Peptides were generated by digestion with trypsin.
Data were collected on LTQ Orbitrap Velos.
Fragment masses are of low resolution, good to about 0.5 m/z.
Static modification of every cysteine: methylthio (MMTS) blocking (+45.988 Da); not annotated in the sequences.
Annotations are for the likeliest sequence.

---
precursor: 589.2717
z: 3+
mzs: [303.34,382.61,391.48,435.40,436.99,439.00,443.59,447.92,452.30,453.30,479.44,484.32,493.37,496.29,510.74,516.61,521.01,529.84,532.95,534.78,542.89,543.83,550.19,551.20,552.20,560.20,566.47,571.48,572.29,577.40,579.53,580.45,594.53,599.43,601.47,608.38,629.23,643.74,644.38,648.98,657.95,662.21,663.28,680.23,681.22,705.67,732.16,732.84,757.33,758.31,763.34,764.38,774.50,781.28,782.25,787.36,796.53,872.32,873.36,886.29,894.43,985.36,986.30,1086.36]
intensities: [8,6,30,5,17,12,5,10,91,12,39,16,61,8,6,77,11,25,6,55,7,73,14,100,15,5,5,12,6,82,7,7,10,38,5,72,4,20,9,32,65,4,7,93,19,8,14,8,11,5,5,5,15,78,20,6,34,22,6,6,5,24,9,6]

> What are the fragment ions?
551.20 y4, 680.23 y5, 452.30 y3, 781.28 y6, 543.83 b11^2, 608.38 b12^2, 657.95 b13^2, 493.37 b10^2, 534.78 b11-H2O^2, 599.43 b12-H2O^2, 796.53 b15^2, 648.98 b13-H2O^2, 985.36 b10, 872.32 b9, 782.25 y6 M+1, 681.22 y5 M+1, 436.99 b9^2, 484.32 b10-H2O^2, 552.20 y4 M+1, 774.50 y14-H2O^2, 732.16 b14^2, 453.30 y3 M+1, 757.33 b8, 447.92 y7^2, 986.30 b10 M+1, 496.29 y8-H2O^2, 663.28 y5-NH3, 873.36 b9 M+1, 787.36 b15-H2O^2, 1086.36 b11, 894.43 y7, 763.34 y6-H2O, 560.20 y10-H2O^2, 758.31 b8 M+1, 662.21 y5-H2O, 629.23 b6

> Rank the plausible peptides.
{"VTHGFSGADLTEVCQR": "99%"}

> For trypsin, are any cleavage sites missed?
Count: 0.

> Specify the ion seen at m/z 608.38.
The ion at m/z 608.38 is b12^2, corresponding to the first 12 residues (VTHGFSGADLTE), charge 2+.